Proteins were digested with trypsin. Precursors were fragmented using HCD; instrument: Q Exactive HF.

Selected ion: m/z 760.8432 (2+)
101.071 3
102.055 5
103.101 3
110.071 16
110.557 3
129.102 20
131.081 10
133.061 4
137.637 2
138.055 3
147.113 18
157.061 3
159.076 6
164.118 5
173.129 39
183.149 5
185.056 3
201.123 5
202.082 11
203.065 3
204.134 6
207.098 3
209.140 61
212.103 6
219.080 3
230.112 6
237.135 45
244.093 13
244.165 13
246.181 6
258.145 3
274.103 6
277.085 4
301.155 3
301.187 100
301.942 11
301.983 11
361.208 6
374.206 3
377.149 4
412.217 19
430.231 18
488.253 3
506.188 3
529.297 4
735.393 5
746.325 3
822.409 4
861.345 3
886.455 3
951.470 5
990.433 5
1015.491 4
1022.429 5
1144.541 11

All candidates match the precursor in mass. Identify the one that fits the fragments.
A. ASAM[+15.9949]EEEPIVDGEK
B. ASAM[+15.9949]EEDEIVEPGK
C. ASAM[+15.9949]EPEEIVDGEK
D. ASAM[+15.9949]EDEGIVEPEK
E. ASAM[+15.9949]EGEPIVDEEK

(B)

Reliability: almost certain, 99%
Identified fragments: 147.11 y1, 204.13 y2, 301.19 y3, 430.23 y4, 529.30 y5, 886.46 y8, 1015.49 y9, 1144.54 y10, 159.08 b2, 230.11 b3, 377.15 b4, 506.19 b5, 129.10 y1-H2O, 412.22 y4-H2O, 212.10 b3-H2O, 131.08 a2, 102.06 Imm-E